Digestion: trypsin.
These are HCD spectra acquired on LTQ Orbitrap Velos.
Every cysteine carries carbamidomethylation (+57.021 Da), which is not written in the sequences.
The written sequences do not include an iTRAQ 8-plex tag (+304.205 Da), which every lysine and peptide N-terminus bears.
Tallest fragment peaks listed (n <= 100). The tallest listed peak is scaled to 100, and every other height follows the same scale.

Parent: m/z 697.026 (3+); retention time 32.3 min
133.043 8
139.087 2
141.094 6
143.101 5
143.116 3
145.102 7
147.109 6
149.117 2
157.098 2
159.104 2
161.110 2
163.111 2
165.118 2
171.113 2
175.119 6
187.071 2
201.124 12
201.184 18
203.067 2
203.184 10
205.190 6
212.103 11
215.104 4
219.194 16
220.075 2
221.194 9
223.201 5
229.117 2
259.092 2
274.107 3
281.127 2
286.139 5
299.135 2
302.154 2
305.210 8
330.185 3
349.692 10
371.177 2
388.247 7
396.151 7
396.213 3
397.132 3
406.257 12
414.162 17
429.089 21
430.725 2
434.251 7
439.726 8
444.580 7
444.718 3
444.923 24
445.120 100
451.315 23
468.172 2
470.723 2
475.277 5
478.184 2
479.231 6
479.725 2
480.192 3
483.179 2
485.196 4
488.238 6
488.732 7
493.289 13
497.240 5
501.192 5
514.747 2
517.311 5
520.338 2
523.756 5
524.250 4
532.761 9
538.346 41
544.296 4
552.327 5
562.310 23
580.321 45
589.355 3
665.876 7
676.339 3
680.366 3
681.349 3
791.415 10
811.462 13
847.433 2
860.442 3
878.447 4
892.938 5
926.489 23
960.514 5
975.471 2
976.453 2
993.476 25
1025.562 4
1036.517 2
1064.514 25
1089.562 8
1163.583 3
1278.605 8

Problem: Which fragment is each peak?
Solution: b3 (580.321); y2 (538.346); b8 (1064.514); b7 (993.476); b3-H2O (562.310); y1 (451.315); y5 (926.489); int PNSD (414.162); b2 (493.289); y4 (811.462); b1 (406.257); b5 (791.415); y3^2 (349.692); tag ion (305.210); b10 (1278.605); immonium C(cam) (133.043); b2-H2O (475.277); int DAV (286.139); a3 (552.327); b6 (878.447); y6 (1025.562); int PNSDA (485.196); y3-NH3 (681.349); b9 (1163.583); y3-H2O (680.366); b6-H2O (860.442); int SDA (274.107); b7-NH3 (976.453); y2-H2O (520.338); int SPN (299.135); b7-H2O (975.471); a8 (1036.517); int SPN-H2O (281.127)

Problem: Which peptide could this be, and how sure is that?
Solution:
#1 TSSPNSDAVDICSK, 0.99